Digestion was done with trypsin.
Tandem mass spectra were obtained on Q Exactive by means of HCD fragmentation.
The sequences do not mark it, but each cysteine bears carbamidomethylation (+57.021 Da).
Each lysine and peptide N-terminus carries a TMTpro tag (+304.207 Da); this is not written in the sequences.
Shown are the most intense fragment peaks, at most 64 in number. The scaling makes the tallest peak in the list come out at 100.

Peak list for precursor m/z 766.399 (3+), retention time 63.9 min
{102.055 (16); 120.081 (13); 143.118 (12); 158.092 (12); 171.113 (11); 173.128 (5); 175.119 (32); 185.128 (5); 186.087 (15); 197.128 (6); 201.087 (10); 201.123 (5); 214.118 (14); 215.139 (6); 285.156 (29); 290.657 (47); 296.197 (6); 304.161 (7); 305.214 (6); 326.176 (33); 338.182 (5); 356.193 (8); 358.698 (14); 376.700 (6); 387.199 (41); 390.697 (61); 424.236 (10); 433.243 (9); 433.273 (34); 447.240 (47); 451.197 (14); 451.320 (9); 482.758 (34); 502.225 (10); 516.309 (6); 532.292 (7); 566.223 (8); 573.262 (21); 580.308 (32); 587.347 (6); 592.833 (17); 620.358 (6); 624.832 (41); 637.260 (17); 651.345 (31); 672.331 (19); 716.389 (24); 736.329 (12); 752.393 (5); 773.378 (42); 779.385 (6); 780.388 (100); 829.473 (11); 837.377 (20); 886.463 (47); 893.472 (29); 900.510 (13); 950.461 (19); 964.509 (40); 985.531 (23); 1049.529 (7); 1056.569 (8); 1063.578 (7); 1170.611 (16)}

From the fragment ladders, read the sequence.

From precursor m/z 766.399 and charge 3+, the neutral mass comes to 2296.175 Da.

y fragments, read from the C-terminus, starting with one water and one proton (19.018):
y1 175.119: +156.101 = R
y2 304.161: +129.042 = E
y3 451.197: +147.036 = M(+15.99)
y4 566.223: +115.026 = D
y5 637.260: +71.037 = A
y6 736.329: +99.069 = V
y7 837.377: +101.048 = T
y8 950.461: +113.084 = L/I
y9 1049.529: +99.068 = V
From the last y ion to the intact peptide (MH+): 1247.65 = an open gap

b ladder, starting at 1.007 for a proton, read from the N-terminus:
b1 433.273: +432.266 = Q with the terminal +304.21
b2 580.308: +147.035 = M(+15.99)
b3 651.345: +71.037 = A
b4 780.388: +129.043 = E
b5 893.472: +113.084 = L/I
b6 964.509: +71.037 = A
b7 1063.578: +99.069 = V

Joining the ladders at b 1063.578 and y 1049.529: 185.08 = possibly A + N, or G + Q (order not shown)

Reading, N- to C-terminus: QM[Oxidation]AELAV[185.08 Da]VLTVADM[Oxidation]ER (unresolved stretches are given as masses). Read L as L or I.

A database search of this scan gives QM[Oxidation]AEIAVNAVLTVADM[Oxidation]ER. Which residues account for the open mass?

- NA: calculated 185.080, observed 185.08
Peptide mass: 2296.173 Da (calculated).

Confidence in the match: 99%
Annotated peaks: 780.388 b4, 886.463 y8-64, 773.378 y7-64, 387.199 y3-64, 964.509 b6, 433.273 b1, 175.119 y1, 580.308 b2, 651.345 b3, 893.472 b5, 285.156 AVN internal, 716.389 b4-64, 985.531 y9-64, 573.262 y5-64, 837.377 y7, 950.461 y8, 672.331 y6-64, 637.260 y5, 102.055 imm. E, 1170.611 y11-64, 451.197 y3, 900.510 b6-64, 736.329 y6, 158.092 y1-17, 829.473 b5-64, 502.225 y4-64, 356.193 AVNA internal, 1056.569 y10-64, 566.223 y4, 1063.578 b7, 304.161 y2, 1049.529 y9, 587.347 b3-64, 305.214 cleaved tag, 516.309 b2-64, 752.393 a4